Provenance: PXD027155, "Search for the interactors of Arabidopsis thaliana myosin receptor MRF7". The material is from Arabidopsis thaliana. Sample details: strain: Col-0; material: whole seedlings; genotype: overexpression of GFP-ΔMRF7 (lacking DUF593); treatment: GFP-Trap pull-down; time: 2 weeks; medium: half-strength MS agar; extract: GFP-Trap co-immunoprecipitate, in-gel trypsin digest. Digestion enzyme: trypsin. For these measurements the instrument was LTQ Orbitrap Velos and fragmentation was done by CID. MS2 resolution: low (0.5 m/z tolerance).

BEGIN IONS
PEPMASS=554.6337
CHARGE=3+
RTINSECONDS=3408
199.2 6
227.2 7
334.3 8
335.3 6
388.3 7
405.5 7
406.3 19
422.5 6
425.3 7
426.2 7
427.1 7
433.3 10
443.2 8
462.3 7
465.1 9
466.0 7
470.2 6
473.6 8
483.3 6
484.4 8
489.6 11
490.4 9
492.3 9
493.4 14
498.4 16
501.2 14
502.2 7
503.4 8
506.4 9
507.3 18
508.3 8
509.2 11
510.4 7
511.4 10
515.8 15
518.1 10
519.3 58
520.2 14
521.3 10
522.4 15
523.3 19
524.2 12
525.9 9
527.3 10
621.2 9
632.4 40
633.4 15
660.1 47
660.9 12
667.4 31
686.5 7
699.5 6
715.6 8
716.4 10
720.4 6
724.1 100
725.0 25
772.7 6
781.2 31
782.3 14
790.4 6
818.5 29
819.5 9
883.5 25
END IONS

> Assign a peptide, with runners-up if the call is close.
  TNKPQFQE[Carbamidomethyl]IIASTK (90%)

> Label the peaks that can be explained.
b2-NH3 at 199.2 | y4-H2O at 388.3 | y4 at 406.3 | y8(2+) at 473.6 | y5-H2O at 501.2 | b8(2+) at 515.8 | y5 at 519.3 | y5 iso1 at 520.2 | y6 at 632.4 | y6 iso1 at 633.4 | y11(2+) at 660.1 | b6 at 716.4 | y12(2+) at 724.1 | y13(2+) at 781.2 | y7 at 818.5 | y7 iso1 at 819.5

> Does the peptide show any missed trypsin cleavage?
No.

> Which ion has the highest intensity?
m/z 724.1 is y12(2+): the last 12 residues (KPQFQEIIASTK), charge 2+.

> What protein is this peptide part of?
ATP synthase subunit alpha, chloroplastic (atpA, P56757), residues 467 to 480.